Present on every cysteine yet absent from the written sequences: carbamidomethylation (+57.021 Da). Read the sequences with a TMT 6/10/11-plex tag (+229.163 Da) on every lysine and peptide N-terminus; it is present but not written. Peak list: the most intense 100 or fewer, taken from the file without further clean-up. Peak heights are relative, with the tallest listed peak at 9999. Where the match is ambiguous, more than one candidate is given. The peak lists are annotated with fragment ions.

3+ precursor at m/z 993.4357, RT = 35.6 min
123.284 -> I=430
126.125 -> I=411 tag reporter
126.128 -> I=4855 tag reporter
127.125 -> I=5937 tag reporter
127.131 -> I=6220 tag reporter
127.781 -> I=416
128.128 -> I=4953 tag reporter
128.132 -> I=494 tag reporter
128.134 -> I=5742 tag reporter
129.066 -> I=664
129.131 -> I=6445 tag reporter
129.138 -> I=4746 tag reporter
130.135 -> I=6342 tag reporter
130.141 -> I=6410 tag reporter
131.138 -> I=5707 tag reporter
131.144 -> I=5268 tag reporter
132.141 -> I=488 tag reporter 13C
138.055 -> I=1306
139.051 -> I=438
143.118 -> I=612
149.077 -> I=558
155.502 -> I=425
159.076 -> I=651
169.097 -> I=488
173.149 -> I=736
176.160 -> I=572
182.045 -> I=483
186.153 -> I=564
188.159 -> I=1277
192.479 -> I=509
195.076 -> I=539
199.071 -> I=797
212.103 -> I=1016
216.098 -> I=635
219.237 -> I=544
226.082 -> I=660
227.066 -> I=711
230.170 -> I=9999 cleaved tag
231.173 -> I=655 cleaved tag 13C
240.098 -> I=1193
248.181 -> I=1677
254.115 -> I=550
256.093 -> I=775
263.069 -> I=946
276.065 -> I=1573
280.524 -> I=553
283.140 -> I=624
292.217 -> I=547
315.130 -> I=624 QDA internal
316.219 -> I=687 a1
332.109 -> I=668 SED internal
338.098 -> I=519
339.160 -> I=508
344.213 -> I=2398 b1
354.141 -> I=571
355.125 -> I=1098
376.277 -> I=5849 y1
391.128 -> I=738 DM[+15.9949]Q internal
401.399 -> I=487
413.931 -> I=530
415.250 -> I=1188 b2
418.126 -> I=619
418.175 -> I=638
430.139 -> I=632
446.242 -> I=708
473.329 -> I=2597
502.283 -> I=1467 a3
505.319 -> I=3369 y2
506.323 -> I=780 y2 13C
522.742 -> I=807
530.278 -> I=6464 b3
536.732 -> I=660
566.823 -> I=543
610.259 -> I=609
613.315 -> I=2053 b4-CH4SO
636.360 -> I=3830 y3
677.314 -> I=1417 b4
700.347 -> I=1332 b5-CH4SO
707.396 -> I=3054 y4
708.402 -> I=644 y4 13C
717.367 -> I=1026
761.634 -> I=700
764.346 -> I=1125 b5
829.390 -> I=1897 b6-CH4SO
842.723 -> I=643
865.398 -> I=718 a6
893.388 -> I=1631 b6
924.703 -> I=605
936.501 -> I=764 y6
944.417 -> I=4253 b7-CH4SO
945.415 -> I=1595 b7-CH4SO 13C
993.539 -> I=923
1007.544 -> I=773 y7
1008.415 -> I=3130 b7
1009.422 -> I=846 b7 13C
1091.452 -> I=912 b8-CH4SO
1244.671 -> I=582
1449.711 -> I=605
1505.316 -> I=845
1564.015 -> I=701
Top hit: NADM[+15.9949]SEDM[+15.9949]QQDAVDCATQAMEK
Estimated confidence: 0.99
Precursor error: +1.3 ppm | Share of listed intensity explained: 76% | Protein match: Dynein light chain 2, cytoplasmic (Dynll2, Q78P75) | Position in protein: 10-31 | Residues whose order the peaks leave open: M8-C15, T17-Q18

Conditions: This sample is of Rattus norvegicus origin. Experimental condition: material: whole brain. Digestion was done with trypsin. The instrument was Orbitrap Fusion, and the fragmentation method was HCD.